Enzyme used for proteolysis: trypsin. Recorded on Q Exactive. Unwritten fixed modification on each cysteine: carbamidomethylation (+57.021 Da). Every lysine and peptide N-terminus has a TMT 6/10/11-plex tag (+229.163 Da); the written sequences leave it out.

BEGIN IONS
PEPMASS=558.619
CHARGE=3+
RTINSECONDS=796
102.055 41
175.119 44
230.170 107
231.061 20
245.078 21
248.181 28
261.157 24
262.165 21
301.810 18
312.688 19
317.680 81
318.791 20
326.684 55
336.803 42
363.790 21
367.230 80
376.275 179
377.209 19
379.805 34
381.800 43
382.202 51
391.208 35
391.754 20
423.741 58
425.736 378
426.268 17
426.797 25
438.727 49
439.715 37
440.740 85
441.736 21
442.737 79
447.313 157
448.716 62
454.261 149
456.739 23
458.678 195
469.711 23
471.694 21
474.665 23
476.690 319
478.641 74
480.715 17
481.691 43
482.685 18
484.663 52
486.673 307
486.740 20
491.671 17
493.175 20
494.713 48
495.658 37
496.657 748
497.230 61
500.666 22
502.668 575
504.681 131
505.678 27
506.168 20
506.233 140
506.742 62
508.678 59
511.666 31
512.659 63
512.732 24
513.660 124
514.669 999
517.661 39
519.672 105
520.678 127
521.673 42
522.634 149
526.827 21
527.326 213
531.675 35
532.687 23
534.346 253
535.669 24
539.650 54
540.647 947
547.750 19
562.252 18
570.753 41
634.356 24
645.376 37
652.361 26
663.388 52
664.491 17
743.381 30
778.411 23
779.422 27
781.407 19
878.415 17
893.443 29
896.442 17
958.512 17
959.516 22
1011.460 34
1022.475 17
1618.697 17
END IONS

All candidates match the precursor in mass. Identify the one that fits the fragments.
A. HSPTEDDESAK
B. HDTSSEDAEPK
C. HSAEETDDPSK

Answer A: HSPTEDDESAK. A count of matched b and y ions gives 17 for A, 2 for B and 3 for C.

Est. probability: 0.99
Explained peaks: {"imm. E": 102.06, "cleaved tag": 230.17, "b(4)-H2O(2+)": 317.68, "b(4)(2+)": 326.68, "b(1)": 367.23, "y(1)": 376.28, "b(5)-H2O(2+)": 382.20, "b(5)(2+)": 391.21, "a(2)": 426.27, "b(6)-H2O(2+)": 439.72, "y(2)": 447.31, "b(6)(2+)": 448.72, "b(2)": 454.26, "b(7)-H2O(2+)": 497.23, "b(7)(2+)": 506.23, "y(3)": 534.35, "b(8)(2+)": 570.75, "b(4)-H2O": 634.36, "y(4)-H2O": 645.38, "b(4)": 652.36, "y(4)": 663.39, "y(5)": 778.41, "b(5)": 781.41, "b(6)-H2O": 878.42, "y(6)": 893.44, "b(7)": 1011.46, "y(7)": 1022.48}